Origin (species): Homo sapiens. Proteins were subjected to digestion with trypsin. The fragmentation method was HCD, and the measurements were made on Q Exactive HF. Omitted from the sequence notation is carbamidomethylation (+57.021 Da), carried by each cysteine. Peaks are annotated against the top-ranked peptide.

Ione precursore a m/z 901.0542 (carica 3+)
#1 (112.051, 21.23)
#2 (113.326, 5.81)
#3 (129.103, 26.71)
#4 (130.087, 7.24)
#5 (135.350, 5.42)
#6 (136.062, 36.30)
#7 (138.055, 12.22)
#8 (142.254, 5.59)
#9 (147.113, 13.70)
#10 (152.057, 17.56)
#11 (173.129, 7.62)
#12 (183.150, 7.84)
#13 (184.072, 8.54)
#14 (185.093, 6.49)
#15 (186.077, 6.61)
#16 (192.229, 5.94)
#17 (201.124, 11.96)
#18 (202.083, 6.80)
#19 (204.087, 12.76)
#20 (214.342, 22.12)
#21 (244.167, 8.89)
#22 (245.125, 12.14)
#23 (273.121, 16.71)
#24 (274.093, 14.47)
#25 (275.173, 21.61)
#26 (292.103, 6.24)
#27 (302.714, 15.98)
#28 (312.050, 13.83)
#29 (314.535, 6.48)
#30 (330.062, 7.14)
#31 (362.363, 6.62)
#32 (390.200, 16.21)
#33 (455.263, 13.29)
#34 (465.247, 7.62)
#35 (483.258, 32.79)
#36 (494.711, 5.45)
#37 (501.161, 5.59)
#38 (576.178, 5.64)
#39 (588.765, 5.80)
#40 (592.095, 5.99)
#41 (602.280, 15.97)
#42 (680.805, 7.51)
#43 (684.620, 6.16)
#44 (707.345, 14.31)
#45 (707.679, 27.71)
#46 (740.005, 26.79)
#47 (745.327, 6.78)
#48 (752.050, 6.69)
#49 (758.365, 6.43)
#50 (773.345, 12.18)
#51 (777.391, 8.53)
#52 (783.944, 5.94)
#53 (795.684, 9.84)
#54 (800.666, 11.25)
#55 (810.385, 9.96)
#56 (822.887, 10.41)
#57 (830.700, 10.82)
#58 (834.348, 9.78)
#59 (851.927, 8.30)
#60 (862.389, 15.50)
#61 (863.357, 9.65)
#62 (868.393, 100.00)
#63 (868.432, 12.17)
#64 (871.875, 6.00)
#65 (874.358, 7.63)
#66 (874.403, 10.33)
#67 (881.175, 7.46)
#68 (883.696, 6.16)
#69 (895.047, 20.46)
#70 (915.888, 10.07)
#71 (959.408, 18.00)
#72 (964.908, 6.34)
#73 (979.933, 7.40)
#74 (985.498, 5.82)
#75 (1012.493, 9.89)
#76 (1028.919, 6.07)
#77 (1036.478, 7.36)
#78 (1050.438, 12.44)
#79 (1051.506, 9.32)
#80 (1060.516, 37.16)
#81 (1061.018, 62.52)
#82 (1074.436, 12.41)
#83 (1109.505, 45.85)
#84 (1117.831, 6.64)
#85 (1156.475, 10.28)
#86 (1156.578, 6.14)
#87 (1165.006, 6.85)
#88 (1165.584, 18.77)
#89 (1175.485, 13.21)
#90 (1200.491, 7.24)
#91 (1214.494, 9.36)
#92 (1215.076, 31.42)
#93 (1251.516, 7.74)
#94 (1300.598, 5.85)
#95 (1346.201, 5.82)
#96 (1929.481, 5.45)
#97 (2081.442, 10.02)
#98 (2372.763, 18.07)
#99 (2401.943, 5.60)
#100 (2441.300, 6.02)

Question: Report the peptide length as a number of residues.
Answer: Residues: 25.

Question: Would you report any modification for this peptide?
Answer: Yes, the peptide has phosphorylation on T8.

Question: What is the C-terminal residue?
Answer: Residue: lysine (K).

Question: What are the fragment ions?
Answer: y1 147.11 | y3 275.17 | y4 390.20 | y6 602.28 | y8 773.35 | y10 959.41 | y11 1074.44 | y12 1175.49 | y14++ 680.81 | y15++ 745.33 | y19++ 1028.92 | y22++ 1200.49 | y22+++ 800.67 | y23+++ 834.35 | b2 201.12 | b15++ 871.88 | b17++ 964.91 | b19++ 1050.44 | b21++ 1156.48 | y1-H2O 129.10 | y1-NH3 130.09 | y18-H3PO4++ 915.89 | y19-H3PO4++ 979.93 | y20-H3PO4++ 1036.48 | b12-H3PO4 1300.60 | b15-H3PO4++ 822.89 | b15-NH3++ 863.36 | b22-H3PO4++ 1165.01 | a2 173.13 | precursor-H3PO4+++ 868.39 | precursor-H2O+++ 895.05

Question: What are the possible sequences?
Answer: LSTDDLKT[Phospho]EEEGKTDGEGNPDDGAK
Posterior probability: 0.99